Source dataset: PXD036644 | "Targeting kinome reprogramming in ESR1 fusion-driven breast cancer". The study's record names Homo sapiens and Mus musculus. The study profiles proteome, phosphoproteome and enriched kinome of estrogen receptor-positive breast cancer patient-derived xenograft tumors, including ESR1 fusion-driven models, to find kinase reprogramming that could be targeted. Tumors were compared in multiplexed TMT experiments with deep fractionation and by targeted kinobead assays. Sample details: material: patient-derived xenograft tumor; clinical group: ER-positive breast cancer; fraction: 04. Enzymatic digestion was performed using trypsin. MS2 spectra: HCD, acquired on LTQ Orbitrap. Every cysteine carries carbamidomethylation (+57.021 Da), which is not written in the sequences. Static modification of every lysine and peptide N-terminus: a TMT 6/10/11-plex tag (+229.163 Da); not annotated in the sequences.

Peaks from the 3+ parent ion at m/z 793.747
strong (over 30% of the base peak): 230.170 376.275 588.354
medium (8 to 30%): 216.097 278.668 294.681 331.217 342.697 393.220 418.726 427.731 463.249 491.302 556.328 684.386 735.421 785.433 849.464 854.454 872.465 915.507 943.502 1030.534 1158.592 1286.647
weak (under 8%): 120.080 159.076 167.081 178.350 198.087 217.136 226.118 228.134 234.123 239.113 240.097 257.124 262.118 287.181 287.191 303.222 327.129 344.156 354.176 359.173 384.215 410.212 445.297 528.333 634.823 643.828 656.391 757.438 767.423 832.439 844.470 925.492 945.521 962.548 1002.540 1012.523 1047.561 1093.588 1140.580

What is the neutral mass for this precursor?
2378.219 Da [(m/z − 1.00728) × 3].

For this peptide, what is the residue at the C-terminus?
K (lysine).

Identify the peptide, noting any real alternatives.
TPQQTSASQQMLNFPDK (almost certain, 99%)

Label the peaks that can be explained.
| m/z | ion |
|---|---|
| 120.080 | imm(F) |
| 159.076 | internal SA |
| 198.087 | internal SQ-18 |
| 216.097 | internal SQ |
| 226.118 | internal PQ |
| 228.134 | internal LN |
| 230.170 | whole tag |
| 234.123 | internal NF-28 |
| 257.124 | internal QQ |
| 262.118 | internal NF |
| 294.681 | y3^2+ |
| 303.222 | a1 |
| 331.217 | b1 |
| 344.156 | internal SQQ |
| 354.176 | internal PQQ |
| 359.173 | internal MLN |
| 376.275 | y1 |
| 491.302 | y2 |
| 528.333 | a3 |
| 556.328 | b3 |
| 588.354 | y3 |
| 656.391 | a4 |
| 684.386 | b4 |
| 735.421 | y4 |
| 757.438 | a5 |
| 767.423 | b5-18 |
| 785.433 | b5 |
| 832.439 | y5-17 |
| 844.470 | a6 |
| 849.464 | y5 |
| 854.454 | b6-18 |
| 872.465 | b6 |
| 915.507 | a7 |
| 925.492 | b7-18 |
| 943.502 | b7 |
| 945.521 | y6-17 |
| 962.548 | y6 |
| 1002.540 | a8 |
| 1012.523 | b8-18 |
| 1030.534 | b8 |
| 1093.588 | y7 |
| 1140.580 | b9-18 |
| 1158.592 | b9 |
| 1286.647 | b10 |

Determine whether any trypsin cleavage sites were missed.
None were missed.

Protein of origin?
SWI/SNF complex subunit SMARCC2 (SMARCC2, Q8TAQ2, Homo sapiens), residues 548 to 564.

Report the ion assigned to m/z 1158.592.
Assignment for m/z 1158.592: b9, i.e. the first 9 residues (TPQQTSASQ), charge 1+.

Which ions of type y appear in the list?
y1, y2, y3, y4, y5, y6 and y7.